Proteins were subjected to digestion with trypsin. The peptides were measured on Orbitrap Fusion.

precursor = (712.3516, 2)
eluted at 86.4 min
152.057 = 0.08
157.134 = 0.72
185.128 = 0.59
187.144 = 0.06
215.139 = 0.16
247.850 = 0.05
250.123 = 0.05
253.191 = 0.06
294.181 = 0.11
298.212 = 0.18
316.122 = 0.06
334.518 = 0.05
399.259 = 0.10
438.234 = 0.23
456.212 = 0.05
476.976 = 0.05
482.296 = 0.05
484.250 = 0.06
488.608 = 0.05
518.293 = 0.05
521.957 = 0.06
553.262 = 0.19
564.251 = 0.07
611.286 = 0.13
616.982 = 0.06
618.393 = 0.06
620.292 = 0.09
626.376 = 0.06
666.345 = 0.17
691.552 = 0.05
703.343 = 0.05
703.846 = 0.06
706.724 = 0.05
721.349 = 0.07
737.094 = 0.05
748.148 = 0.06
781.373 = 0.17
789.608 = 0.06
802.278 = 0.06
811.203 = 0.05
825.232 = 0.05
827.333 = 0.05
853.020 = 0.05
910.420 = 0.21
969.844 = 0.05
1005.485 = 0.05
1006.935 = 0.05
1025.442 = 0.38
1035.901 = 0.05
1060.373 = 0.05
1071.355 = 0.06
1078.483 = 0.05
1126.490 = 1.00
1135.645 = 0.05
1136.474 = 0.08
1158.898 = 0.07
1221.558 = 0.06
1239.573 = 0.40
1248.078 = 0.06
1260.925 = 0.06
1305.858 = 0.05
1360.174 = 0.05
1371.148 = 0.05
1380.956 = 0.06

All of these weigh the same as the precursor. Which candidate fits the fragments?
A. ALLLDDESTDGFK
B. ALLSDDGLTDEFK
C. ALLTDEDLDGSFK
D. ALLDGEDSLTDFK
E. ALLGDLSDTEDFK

C - ALLTDEDLDGSFK. Matched fragment ions of the b and y series: 6 for A, 6 for B, 13 for C, 6 for D and 6 for E.

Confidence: 99%
Assignments:
| m/z | ion |
|---|---|
| 157.134 | a2 |
| 185.128 | b2 |
| 187.144 | internal LT-CO |
| 215.139 | internal LT |
| 294.181 | y2 |
| 298.212 | b3 |
| 399.259 | b4 |
| 438.234 | y4 |
| 553.262 | y5 |
| 611.286 | y11-H2O^2 |
| 620.292 | y11^2 |
| 666.345 | y6 |
| 703.343 | prec-H2O^2 |
| 703.846 | prec-H2O^2+i |
| 781.373 | y7 |
| 910.420 | y8 |
| 1025.442 | y9 |
| 1126.490 | y10 |
| 1221.558 | y11-H2O |
| 1239.573 | y11 |